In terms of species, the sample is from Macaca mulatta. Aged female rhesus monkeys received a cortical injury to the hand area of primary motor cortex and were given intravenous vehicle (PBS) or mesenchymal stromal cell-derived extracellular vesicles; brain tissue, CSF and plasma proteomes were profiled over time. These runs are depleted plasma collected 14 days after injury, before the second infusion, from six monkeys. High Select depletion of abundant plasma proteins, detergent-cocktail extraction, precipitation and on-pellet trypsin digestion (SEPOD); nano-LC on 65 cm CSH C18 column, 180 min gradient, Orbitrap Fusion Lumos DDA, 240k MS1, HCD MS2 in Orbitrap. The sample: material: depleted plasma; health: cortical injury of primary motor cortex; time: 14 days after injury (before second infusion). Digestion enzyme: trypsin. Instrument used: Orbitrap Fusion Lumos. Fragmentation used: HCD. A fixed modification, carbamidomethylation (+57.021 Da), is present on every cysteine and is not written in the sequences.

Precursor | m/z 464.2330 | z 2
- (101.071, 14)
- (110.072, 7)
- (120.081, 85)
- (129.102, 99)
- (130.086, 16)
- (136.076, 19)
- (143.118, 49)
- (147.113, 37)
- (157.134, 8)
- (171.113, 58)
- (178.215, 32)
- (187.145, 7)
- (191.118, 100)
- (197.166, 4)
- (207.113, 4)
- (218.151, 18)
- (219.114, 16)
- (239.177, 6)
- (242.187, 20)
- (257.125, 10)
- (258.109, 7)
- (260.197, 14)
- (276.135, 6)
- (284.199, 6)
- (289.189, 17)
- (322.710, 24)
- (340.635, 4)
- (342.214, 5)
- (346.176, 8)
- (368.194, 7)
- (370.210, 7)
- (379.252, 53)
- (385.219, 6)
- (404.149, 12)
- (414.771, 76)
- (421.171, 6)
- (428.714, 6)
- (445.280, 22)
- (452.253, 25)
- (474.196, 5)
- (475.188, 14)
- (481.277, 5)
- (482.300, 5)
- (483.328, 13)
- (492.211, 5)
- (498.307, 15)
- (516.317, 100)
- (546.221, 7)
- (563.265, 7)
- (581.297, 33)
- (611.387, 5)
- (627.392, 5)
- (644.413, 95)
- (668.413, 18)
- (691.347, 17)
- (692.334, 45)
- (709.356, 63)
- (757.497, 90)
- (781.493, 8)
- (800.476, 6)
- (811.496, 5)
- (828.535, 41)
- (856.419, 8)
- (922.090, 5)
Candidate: AFQEYAAK
Estimated confidence: secure, 99%
Modified residues: none; Monoisotopic mass: 926.4498 Da; Error: +1.8 ppm; Order taken from the database: none
Fragment annotation: 191.12 (a2) | 129.10 (y1-H2O) | 120.08 (imm(F)) | 709.36 (y6) | 692.33 (y6-NH3) | 147.11 (y1) | 581.30 (y5) | 452.25 (y4) | 136.08 (imm(Y)) | 218.15 (y2) | 691.35 (y6-H2O) | 289.19 (y3) | 219.11 (b2) | 130.09 (y1-NH3) | 101.07 (imm(Q)) | 856.42 (y7) | 346.18 (y6-H2O^2) | 428.71 (y7^2) | 421.17 (QEY internal) | 492.21 (QEYA internal)
Apparently also in the isolation window: VALKAGQLK/2 at m/z 464.30, with 171.11 (b2) | 260.20 (y2) | 284.20 (b3) | 445.28 (y4) | 483.33 (b5) | 516.32 (y5) | 644.41 (y6) | 668.41 (b7) | 757.50 (y7) | 781.49 (b8) | 828.54 (y8)